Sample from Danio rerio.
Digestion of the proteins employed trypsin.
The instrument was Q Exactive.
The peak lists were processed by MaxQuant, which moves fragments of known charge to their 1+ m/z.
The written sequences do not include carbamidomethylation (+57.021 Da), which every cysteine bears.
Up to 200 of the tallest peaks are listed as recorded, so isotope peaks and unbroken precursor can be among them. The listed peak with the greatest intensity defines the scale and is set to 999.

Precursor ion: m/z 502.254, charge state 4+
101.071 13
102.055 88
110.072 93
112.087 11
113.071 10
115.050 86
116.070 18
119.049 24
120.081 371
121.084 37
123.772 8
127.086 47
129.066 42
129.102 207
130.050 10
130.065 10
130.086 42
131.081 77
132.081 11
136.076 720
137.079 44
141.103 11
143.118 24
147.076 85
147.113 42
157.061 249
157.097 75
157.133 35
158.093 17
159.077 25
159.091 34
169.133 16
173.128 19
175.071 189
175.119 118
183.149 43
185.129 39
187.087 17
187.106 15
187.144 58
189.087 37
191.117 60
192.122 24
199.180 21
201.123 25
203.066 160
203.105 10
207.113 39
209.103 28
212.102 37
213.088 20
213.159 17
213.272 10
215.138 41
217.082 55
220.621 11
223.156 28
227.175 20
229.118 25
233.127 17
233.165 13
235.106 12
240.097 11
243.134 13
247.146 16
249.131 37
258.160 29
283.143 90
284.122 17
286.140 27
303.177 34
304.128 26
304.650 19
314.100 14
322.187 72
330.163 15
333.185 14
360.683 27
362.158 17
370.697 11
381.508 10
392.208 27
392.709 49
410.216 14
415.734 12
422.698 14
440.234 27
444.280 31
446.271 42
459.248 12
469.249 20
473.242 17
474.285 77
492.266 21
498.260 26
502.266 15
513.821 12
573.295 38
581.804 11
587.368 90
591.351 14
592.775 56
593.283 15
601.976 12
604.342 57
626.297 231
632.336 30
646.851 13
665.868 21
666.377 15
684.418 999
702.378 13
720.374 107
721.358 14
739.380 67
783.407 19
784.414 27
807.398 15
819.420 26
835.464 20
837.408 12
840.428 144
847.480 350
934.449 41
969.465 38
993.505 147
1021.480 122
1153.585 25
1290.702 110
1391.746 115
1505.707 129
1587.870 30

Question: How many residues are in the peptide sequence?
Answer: 18 amino acid residues.

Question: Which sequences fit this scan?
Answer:
1. SDSEIAHIALETLEGHQR (prob. 0.99)

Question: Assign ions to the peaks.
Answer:
m/z 175.119: y1
m/z 303.177: y2
m/z 440.234: y3
m/z 220.621: y3(2+)
m/z 249.131: y4(2+)
m/z 626.297: y5
m/z 739.380: y6
m/z 840.428: y7
m/z 969.465: y8
m/z 1153.585: y10
m/z 702.378: y12(2+)
m/z 492.266: y13(3+)
m/z 1587.870: y14
m/z 601.976: y16(3+)
m/z 203.066: b2
m/z 158.093: y1-17
m/z 304.650: y5-18(2+)
m/z 175.071: a2
m/z 101.071: Imm-Q
m/z 102.055: Imm-E
m/z 110.072: Imm-H
m/z 112.087: Imm-R-17

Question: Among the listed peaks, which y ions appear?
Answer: y1, y2, y3, y4, y5, y6, y7, y8, y10, y12, y13, y14 and y16.